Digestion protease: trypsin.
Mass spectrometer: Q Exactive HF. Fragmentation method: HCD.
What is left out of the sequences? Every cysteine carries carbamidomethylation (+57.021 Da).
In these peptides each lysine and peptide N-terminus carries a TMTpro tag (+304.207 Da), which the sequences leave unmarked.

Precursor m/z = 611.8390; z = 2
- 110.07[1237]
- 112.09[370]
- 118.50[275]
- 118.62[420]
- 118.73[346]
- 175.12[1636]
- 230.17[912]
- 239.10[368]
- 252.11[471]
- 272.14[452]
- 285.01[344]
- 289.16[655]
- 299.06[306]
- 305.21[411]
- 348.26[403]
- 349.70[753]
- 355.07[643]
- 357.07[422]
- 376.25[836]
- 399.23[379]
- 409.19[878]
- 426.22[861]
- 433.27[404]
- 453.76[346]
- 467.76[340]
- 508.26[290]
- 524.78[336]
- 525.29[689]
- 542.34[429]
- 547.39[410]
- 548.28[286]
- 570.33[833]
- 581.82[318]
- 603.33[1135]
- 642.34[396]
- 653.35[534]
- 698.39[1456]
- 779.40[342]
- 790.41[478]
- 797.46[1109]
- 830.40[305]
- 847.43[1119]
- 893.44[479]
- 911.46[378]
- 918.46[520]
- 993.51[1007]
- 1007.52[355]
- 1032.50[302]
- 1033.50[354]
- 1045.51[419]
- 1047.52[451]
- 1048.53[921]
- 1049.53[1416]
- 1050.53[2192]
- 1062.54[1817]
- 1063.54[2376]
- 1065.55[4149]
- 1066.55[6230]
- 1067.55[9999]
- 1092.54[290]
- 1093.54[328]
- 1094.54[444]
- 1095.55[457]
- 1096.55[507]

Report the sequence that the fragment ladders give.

The precursor's neutral mass is 1221.663 Da, given m/z 611.8390 and charge 2+.

We read the y series from the C-terminus, starting from water plus a proton (19.018):
y1 175.12: +156.10 = R
y2 289.16: +114.04 = N
y3 426.22: +137.06 = H
y4 525.29: +99.07 = V
y5 653.35: +128.06 = Q
y6 790.41: +137.06 = H
y7 847.43: +57.02 = G
From the final y ion to the whole peptide (MH+): 375.24 = A with the terminal +304.21

b ions, from the N-terminus, starting at a proton (1.007):
b1 376.25: +375.24 = A with the terminal +304.21
b2 433.27: +57.02 = G
b3 570.33: +137.06 = H
b4 698.39: +128.06 = Q
b5 797.46: +99.07 = V
Beyond the last b ion, up to the whole peptide (MH+, less water): 407.20 = a gap, not read here

Calculated mass 1221.665 Da; matched peptide AGHQVHNR.

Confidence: near certain, 99%
Fragment annotation:
ion	m/z
Imm-H	110.07
Imm-R-17	112.09
y1	175.12
y2-17	272.14
y2	289.16
tag ion	305.21
a1	348.26
b4^2+	349.70
b1	376.25
b5^2+	399.23
y3-17	409.19
y3	426.22
b2	433.27
b6^2+	467.76
y4-17	508.26
b7^2+	524.78
y4	525.29
a3	542.34
b3	570.33
precursor-17^2+	603.33
y5	653.35
b4	698.39
y6	790.41
b5	797.46
y7-17	830.40
y7	847.43